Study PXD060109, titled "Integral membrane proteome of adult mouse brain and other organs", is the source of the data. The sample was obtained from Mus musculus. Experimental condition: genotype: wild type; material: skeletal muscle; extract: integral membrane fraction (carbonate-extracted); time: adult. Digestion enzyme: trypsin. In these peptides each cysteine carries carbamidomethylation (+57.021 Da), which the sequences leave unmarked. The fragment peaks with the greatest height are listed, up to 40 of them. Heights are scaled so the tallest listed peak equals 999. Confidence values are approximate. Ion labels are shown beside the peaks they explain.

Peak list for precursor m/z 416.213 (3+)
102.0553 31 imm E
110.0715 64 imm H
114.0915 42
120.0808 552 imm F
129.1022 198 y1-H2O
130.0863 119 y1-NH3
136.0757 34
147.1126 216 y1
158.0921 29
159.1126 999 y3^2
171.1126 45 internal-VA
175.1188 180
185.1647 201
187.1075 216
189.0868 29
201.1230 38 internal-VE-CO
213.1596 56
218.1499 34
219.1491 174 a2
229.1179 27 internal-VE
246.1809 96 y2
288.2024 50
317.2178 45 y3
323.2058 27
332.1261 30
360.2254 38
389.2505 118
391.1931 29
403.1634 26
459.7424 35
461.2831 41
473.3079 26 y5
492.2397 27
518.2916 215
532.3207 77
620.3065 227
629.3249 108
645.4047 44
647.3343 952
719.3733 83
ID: FVENHM(ox)GVAVK (0.90)
Modified residues: oxidation on M6
Formula: C55H87N15O16S
Intensity explained: 47%
Protein match: Adenylosuccinate synthetase isozyme 1 (Adss1, P28650)
Location: 432-442
Precursor neutral mass: 1245.617 Da